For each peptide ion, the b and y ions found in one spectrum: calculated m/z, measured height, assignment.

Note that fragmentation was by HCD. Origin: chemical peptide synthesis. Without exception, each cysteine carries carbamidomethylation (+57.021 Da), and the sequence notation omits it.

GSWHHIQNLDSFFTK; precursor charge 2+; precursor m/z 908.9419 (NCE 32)
147.113 = 48 <y1>
248.160 = 100 <y2>
395.229 = 67 <y3>
423.704 = 6 <b7++>
468.199 = 60 <b4>
480.725 = 23 <b8++>
537.267 = 22 <b9++>
542.297 = 24 <y4>
594.781 = 38 <b10++>
605.258 = 95 <b5>
638.297 = 40 <b11++>
675.346 = 27 <y11++>
711.831 = 13 <b12++>
718.342 = 68 <b6>
743.875 = 32 <y12++>
744.356 = 39 <y6>
785.365 = 4 <b13++>
846.401 = 28 <b7>
857.440 = 11 <y7>
960.443 = 20 <b8>
971.483 = 25 <y8>
1073.528 = 14 <b9>
1099.542 = 34 <y9>
1188.554 = 26 <b10>
1212.626 = 48 <y10>
1275.587 = 20 <b11>
1349.685 = 50 <y11>
1422.655 = 11 <b12>
1486.744 = 6 <y12>
1569.723 = 8 <b13>

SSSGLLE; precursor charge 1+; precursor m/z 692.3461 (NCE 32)
148.060 = 16 <y1>
175.071 = 17 <b2>
261.145 = 99 <y2>
319.125 = 73 <b4>
431.250 = 5 <y4>
432.209 = 100 <b5>
545.293 = 22 <b6>

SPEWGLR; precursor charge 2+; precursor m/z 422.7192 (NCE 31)
175.119 = 17 <y1>
185.092 = 27 <b2>
266.156 = 2 <y4++>
288.203 = 4 <y2>
314.135 = 12 <b3>
345.224 = 42 <y3>
379.203 = 75 <y6++>
531.304 = 100 <y4>
660.346 = 86 <y5>
670.320 = 2 <b6>
757.399 = 12 <y6>

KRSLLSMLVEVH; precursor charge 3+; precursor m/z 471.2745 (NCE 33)
156.077 = 100 <y1>
243.163 = 1 <b4++>
255.145 = 27 <y2>
285.203 = 2 <b2>
298.674 = 3 <y5++>
299.705 = 4 <b5++>
343.221 = 4 <b6++>
364.194 = 1 <y6++>
372.235 = 1 <b3>
384.188 = 15 <y3>
408.742 = 6 <b7++>
465.284 = 4 <b8++>
483.256 = 29 <y4>
485.319 = 7 <b4>
514.818 = 1 <b9++>
579.339 = 2 <b10++>
596.340 = 20 <y5>
598.404 = 9 <b5>
685.436 = 8 <b6>
727.381 = 5 <y6>
814.413 = 4 <y7>
816.476 = 10 <b7>
929.560 = 2 <b8>

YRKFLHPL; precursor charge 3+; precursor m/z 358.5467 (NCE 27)
132.102 = 100 <y1>
224.637 = 1 <b3++>
229.155 = 63 <y2>
298.171 = 4 <b4++>
313.687 = 1 <y5++>
320.172 = 6 <b2>
366.214 = 4 <y3>
423.243 = 100 <b6++>
448.267 = 12 <b3>
455.785 = 3 <y7++>
471.769 = 7 <b7++>
479.298 = 3 <y4>
595.335 = 3 <b4>
626.366 = 2 <y5>
708.419 = 7 <b5>
845.478 = 2 <b6>

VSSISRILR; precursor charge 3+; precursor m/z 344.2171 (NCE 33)
175.119 = 44 <y1>
187.108 = 4 <b2>
279.198 = 2 <y4++>
288.203 = 8 <y2>
322.714 = 4 <y5++>
379.256 = 6 <y6++>
401.287 = 10 <y3>
422.772 = 35 <y7++>
466.288 = 100 <y8++>

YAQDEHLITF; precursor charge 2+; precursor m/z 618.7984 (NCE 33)
166.086 = 85 <y1>
235.108 = 33 <b2>
267.134 = 100 <y2>
363.166 = 5 <b3>
372.651 = 14 <b6++>
429.193 = 9 <b7++>
478.193 = 5 <b4>
536.259 = 7 <b9++>
607.236 = 11 <b5>
630.361 = 5 <y5>
744.295 = 54 <b6>
759.404 = 6 <y6>
857.379 = 81 <b7>
874.430 = 9 <y7>
970.463 = 41 <b8>
1002.489 = 9 <y8>
1073.526 = 10 <y9>

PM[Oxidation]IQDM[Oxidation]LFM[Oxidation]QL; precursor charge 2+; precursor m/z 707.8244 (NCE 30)
132.102 = 13 <y1>
245.095 = 65 <b2>
260.160 = 59 <y2>
358.180 = 37 <b3>
407.196 = 69 <y3>
486.238 = 46 <b4>
554.264 = 11 <y4>
601.265 = 49 <b5>
748.300 = 68 <b6>
861.384 = 100 <b7>
1008.453 = 43 <b8>
1155.488 = 11 <b9>

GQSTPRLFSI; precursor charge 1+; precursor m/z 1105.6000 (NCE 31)
186.087 = 16 <b2>
273.119 = 5 <b3>
627.321 = 84 <b6>
732.440 = 100 <y6>
740.405 = 21 <b7>
833.488 = 26 <y7>
887.473 = 21 <b8>
920.520 = 16 <y8>
974.505 = 37 <b9>

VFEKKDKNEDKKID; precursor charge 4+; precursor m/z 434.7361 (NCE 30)
134.045 = 4 <y1>
247.129 = 2 <y2>
247.144 = 2 <b2>
252.163 = 1 <y4++>
309.676 = 4 <y5++>
375.224 = 2 <y3>
431.219 = 2 <y7++>
454.253 = 5 <y11+++>
495.274 = 5 <b8++>
497.272 = 9 <b12+++>
503.319 = 4 <y4>
546.290 = 100 <y13+++>
552.780 = 4 <y9++>
616.828 = 8 <y10++>
618.346 = 3 <y5>
680.875 = 11 <y11++>
745.404 = 3 <b12++>
747.388 = 2 <y6>
861.431 = 1 <y7>

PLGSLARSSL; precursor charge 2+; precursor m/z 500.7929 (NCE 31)
132.102 = 3 <y1>
211.144 = 12 <b2>
268.166 = 7 <b3>
355.198 = 2 <b4>
435.246 = 1 <b9++>
462.267 = 1 <y4>
533.304 = 8 <y5>
646.388 = 8 <y6>
733.420 = 7 <y7>
790.442 = 100 <y8>
903.526 = 44 <y9>

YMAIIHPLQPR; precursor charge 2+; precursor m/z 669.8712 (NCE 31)
175.119 = 3 <y1>
272.172 = 10 <y2>
295.111 = 32 <b2>
305.687 = 3 <y5++>
366.148 = 59 <b3>
374.217 = 21 <y6++>
400.230 = 3 <y3>
430.759 = 5 <y7++>
479.232 = 23 <b4>
487.301 = 6 <y8++>
513.314 = 4 <y4>
522.819 = 20 <y9++>
588.340 = 7 <y10++>
592.316 = 5 <b5>
610.367 = 100 <y5>
729.375 = 11 <b6>
747.426 = 74 <y6>
860.510 = 46 <y7>
973.594 = 11 <y8>
1044.631 = 22 <y9>
1067.571 = 2 <b9>